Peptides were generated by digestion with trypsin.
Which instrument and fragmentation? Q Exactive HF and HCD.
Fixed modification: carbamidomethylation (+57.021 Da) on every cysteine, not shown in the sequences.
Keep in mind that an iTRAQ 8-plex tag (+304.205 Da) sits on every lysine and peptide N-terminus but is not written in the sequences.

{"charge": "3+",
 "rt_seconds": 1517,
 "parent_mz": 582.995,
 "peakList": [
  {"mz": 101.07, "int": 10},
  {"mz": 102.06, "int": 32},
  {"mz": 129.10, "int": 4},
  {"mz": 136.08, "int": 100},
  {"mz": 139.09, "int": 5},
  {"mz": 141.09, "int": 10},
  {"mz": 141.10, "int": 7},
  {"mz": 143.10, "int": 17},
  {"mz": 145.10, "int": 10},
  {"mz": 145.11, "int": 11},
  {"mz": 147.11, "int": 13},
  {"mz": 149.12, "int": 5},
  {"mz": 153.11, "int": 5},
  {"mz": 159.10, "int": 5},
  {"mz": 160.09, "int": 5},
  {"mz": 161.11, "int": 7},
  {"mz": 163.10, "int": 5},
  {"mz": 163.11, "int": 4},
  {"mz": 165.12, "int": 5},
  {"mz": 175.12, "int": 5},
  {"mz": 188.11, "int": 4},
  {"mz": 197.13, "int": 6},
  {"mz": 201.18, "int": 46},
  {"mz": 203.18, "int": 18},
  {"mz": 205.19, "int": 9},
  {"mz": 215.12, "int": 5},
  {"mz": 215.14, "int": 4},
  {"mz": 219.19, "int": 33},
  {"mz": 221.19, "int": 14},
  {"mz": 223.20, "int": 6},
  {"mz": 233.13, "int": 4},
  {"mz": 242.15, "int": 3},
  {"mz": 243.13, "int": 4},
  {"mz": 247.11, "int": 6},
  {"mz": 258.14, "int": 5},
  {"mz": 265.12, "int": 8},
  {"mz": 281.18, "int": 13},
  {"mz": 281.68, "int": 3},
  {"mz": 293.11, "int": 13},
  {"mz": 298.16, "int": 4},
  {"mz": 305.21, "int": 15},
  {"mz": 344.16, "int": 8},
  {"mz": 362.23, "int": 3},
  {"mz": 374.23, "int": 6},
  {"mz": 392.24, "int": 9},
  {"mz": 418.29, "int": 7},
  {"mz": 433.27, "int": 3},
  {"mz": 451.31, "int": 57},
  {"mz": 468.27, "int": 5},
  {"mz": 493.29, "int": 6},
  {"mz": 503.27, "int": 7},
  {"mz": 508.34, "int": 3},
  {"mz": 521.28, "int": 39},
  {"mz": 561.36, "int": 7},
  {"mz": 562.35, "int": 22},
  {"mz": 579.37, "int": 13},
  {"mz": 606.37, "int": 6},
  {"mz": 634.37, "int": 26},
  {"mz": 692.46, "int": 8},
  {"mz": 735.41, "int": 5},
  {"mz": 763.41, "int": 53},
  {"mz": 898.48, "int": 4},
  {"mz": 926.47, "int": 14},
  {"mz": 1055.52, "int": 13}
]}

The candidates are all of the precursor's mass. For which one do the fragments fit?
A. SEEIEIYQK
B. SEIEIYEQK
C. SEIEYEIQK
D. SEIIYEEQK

Best fit: C

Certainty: very strong
Identified fragments: 136.08 is immonium Y, 451.31 is y1, 763.41 is b4, 521.28 is b2, 102.06 is immonium E, 634.37 is b3, 562.35 is y2-NH3, 305.21 is intact tag, 926.47 is b5, 1055.52 is b6, 293.11 is internal EY, 579.37 is y2, 101.07 is immonium Q, 392.24 is b1, 692.46 is y3, 265.12 is internal EY-CO, 561.36 is y2-H2O, 503.27 is b2-H2O, 606.37 is a3, 493.29 is a2, 215.14 is internal EI-CO, 243.13 is internal EI, 898.48 is a5, 242.15 is internal IQ